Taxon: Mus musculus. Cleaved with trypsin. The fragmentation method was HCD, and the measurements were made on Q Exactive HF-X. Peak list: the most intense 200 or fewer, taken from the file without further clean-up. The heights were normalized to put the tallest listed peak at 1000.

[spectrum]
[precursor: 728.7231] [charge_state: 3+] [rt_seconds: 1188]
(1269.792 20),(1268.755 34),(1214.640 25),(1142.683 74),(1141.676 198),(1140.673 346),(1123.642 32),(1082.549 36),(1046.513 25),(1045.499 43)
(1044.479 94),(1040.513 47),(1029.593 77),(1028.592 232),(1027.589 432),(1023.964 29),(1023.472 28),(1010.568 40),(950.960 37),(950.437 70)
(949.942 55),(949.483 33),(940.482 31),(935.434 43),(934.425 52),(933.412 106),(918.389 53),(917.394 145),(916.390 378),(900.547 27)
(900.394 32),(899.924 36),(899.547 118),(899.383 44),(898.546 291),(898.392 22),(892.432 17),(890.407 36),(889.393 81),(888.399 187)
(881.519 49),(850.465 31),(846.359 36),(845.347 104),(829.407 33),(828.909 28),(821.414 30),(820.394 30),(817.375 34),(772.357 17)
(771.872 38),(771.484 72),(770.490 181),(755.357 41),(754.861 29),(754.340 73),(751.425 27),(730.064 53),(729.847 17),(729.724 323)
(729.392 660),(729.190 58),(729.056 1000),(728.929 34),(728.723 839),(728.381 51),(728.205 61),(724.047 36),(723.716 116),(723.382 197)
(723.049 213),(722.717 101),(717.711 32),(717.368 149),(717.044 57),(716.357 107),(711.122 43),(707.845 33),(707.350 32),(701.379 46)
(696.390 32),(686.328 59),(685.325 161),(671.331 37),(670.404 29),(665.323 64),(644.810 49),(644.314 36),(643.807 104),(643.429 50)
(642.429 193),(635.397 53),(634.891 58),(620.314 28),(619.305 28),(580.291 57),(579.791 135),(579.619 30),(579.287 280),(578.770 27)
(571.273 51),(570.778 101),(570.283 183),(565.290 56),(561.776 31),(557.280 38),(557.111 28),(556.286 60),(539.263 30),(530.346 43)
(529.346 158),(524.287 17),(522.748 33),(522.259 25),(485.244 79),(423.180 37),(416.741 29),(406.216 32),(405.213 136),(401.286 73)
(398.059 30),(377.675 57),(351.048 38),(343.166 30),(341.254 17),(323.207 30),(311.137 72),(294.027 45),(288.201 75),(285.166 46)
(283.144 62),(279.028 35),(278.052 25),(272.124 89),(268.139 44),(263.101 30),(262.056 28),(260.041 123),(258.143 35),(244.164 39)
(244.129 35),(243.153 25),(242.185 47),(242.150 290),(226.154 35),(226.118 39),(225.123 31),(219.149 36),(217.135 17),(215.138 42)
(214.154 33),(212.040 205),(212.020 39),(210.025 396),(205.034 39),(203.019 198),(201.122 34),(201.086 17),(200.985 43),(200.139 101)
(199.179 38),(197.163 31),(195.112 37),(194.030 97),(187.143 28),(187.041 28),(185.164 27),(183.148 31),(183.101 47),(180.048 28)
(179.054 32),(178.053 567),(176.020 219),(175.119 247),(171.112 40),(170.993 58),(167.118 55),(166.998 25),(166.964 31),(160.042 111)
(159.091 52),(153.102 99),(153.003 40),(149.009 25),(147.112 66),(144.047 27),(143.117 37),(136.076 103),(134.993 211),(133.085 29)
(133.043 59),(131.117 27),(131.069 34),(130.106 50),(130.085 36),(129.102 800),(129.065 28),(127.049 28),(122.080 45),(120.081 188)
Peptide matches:
#1 QRAEAEC(+57.02)AKLEQQIQLIR, probability 0.98
PTMs: carbamidomethylation on C7
Formula: C91H158N30O30S
Calculated monoisotopic mass: 2183.1481 Da
Mass error: -0.3 ppm
Matched intensity: 52%
Cleavages seen: 15 of 17
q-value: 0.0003
From protein: Rac GTPase-activating protein 1 (Racgap1, Q9WVM1)
Position in protein: 88-105
Taxon: Mus musculus
Residues whose order the peaks leave open: Q1-R2, A3-E4
Labelled peaks: 133.04 (C(cam) immonium); 175.12 (y_1+); 268.14 (b_2-NH3+); 272.12 (int. AEA); 285.17 (b_2+); 288.20 (y_2+); 343.17 (b_6++); 401.29 (y_3+); 423.18 (b_7++); 485.24 (b_4+); 522.75 (b_9++); 529.35 (y_4+); 530.35 (y_4+ isotope); 539.26 (b_5-NH3+); 556.29 (b_5+); 570.28 (b_10-H2O++); 579.29 (b_10++); 579.79 (b_10++ isotope); 580.29 (b_10++ 2nd isotope); 634.89 (y_10++); 635.40 (y_10++ isotope); 642.43 (y_5+); 643.43 (y_5+ isotope); 643.81 (b_11++); 644.31 (b_11++ isotope); 644.81 (b_11++ 2nd isotope); 670.40 (y_11++); 685.33 (b_6+); 686.33 (b_6+ isotope); 707.85 (b_12++); 722.72 (prec-H2O+++); 723.05 (prec-NH3+++); 723.38 (prec-NH3+++ isotope); 723.72 (prec-NH3+++ 2nd isotope); 724.05 (prec-NH3+++ 3rd isotope); 728.72 (prec+++); 729.06 (prec+++ isotope); 729.39 (prec+++ 2nd isotope); 729.72 (prec+++ 3rd isotope); 770.49 (y_6+); 771.87 (b_13++); 845.35 (b_7+); 850.47 (y_14++); 881.52 (y_7-NH3+); 888.40 (a_8+); 892.43 (b_15++); 898.39 (b_8-H2O+); 898.55 (y_7+); 899.38 (b_8-NH3+); 899.55 (y_7+ isotope); 900.39 (b_8-NH3+ isotope); 900.55 (y_7+ 2nd isotope); 916.39 (b_8+); 917.39 (b_8+ isotope); 918.39 (b_8+ 2nd isotope); 940.48 (b_16-NH3++); 1010.57 (y_8-NH3+); 1027.59 (y_8+); 1028.59 (y_8+ isotope); 1029.59 (y_8+ 2nd isotope); 1044.48 (b_9+); 1123.64 (y_9-NH3+); 1140.67 (y_9+); 1141.68 (y_9+ isotope); 1142.68 (y_9+ 2nd isotope); 1268.76 (y_10+)